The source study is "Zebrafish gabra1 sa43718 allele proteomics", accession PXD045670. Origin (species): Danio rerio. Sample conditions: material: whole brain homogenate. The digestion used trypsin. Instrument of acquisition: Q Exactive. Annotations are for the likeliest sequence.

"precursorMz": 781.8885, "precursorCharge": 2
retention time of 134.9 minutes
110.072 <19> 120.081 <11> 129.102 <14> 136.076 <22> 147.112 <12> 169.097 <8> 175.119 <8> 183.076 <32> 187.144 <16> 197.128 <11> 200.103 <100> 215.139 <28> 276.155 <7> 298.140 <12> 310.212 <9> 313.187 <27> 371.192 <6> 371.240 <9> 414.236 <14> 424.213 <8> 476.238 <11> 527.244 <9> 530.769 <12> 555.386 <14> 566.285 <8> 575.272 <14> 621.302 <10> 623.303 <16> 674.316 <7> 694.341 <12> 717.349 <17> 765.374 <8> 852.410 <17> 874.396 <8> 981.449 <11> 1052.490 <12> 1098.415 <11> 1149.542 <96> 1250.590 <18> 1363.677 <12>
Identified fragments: 147.112 y1 +K, 276.155 y2 +E, 476.238 y4 +AE, 623.303 y5 +F, 694.341 y6 +A, 765.374 y7 +A, 852.410 y8 +S, 981.449 y9 +E, 1052.490 y10 +A, 1149.542 y11 +P, 575.272 y11++, 1250.590 y12 +T, 1363.677 y13 +L, 200.103 b2 +AQ, 313.187 b3 +L, 414.236 b4 +T, 129.102 y1-H2O, 183.076 b2-NH3, 169.097 internal-PA, 187.144 internal-LT-CO, 197.128 internal-LT-H2O, 215.139 internal-LT, 298.140 internal-PAE, 527.244 internal-PAESAA, 120.081 F immonium
Sequences that fit:
  AQLTPAESAAFAEEK | firm, 99%
Elemental formula: C68H107N17O25; Theoretical neutral mass: 1561.7624 Da; Precursor mass error: +0.0 ppm; Explained intensity: 76%; From protein: Transcription factor A, mitochondrial (tfam, Q08BL2); Position in protein: 116-130; Protein's organism: Danio rerio; Neutral mass: 1561.762 Da; Residues whose order the peaks leave open: A1-Q2, A12-E13